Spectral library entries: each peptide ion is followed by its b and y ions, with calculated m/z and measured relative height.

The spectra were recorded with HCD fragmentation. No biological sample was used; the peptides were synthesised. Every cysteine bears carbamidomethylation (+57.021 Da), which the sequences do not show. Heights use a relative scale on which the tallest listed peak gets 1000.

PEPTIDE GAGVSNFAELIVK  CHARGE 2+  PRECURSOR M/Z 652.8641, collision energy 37
  129.066|350 b2
  147.113|460 y1
  186.087|1000 b3
  246.181|520 y2
  285.156|120 b4
  359.265|320 y3
  372.188|30 b5
  472.349|370 y4
  601.392|170 y5
  672.429|440 y6
  819.497|330 y7
  933.540|170 y8
  946.463|50 b10
  1020.572|620 y9
  1059.547|30 b11
  1176.662|30 y11

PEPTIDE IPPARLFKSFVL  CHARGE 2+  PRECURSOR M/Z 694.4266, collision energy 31
  132.102|40 y1
  211.144|240 b2
  231.170|90 y2
  378.239|20 y3
  379.234|50 b4
  505.811|20 b9 2+
  579.345|80 b10 2+
  589.358|60 y10 2+
  593.366|20 y5
  628.879|150 b11 2+
  637.885|1000 y11 2+
  648.419|20 b6
  795.488|50 b7
  923.583|110 b8
  1010.615|40 b9
  1080.656|20 y9
  1157.683|40 b10
  1177.709|660 y10
  1274.762|70 y11

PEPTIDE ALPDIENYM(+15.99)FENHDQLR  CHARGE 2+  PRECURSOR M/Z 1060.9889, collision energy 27
  175.119|30 y1
  288.203|20 y2
  397.208|20 b4
  416.262|50 y3
  531.289|60 y4
  668.347|30 y5
  741.825|40 y11 2+
  782.390|70 y6
  806.346|30 y12 2+
  862.888|100 y13 2+
  911.433|30 y7
  968.928|1000 y15 2+
  1025.470|50 y16 2+
  1058.501|60 y8
  1205.537|70 y9
  1368.600|50 y10
  1482.643|80 y11
  1611.686|50 y12

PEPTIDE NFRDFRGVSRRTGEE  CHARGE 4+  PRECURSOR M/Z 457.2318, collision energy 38
  148.060|130 y1
  262.119|40 b2
  382.871|100 y10 3+
  412.551|10 b10 3+
  418.220|110 b3
  418.712|10 b6 2+
  431.893|1000 y11 3+
  467.241|10 y8 2+
  470.236|40 y12 3+
  495.752|170 y9 2+
  496.757|20 b8 2+
  533.247|700 b4